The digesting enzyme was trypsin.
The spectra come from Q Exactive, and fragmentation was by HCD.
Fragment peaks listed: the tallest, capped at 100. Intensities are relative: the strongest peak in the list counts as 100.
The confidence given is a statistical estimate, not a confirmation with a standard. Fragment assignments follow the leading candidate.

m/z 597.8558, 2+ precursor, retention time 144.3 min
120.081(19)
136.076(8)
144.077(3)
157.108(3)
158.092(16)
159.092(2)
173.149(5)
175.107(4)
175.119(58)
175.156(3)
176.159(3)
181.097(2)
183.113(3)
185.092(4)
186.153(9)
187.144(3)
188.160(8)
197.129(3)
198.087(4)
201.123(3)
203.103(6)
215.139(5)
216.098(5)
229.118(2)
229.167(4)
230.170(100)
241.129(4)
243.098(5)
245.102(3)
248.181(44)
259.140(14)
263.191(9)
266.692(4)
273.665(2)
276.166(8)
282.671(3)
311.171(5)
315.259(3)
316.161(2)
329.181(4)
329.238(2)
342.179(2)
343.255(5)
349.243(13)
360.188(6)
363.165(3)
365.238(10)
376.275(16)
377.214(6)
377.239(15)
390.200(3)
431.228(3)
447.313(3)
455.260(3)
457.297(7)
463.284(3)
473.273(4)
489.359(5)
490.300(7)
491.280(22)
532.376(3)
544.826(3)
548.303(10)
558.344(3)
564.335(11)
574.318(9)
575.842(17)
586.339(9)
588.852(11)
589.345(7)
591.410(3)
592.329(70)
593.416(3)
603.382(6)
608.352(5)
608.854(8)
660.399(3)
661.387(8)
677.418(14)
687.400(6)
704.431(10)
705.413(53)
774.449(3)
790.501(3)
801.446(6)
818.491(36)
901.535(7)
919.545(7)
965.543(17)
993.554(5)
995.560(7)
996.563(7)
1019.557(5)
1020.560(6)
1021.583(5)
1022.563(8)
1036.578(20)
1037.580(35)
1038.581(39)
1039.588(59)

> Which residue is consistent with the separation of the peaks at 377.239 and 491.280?
The gap comes to 114.041. The residue that fits is asparagine (N), residue mass 114.043.

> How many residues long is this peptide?
8 amino acid residues.

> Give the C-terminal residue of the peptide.
Arginine, symbol R.

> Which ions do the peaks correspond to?
120.08 [Imm-F], 157.11 [y1-H2O], 158.09 [y1-NH3], 175.12 [y1], 230.17 [cleaved tag], 259.14 [y2-NH3], 276.17 [y2], 311.17 [int. NTI-H2O], 329.18 [int. NTI], 349.24 [a1], 360.19 [y3-NH3], 377.21 [y3], 377.24 [b1], 463.28 [a2], 473.27 [b2-H2O], 490.30 [y4], 491.28 [b2], 564.34 [a3], 574.32 [b3-H2O], 588.85 [p-H2O++], 589.35 [p-NH3++], 592.33 [b3], 603.38 [y5], 677.42 [a4], 687.40 [b4-H2O], 704.43 [y6], 705.41 [b4], 790.50 [a5], 801.45 [y7-NH3], 818.49 [b5], 901.54 [b6-H2O], 919.55 [b6]

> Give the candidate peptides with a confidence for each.
[+229.1629]-FNTILTTR - 0.99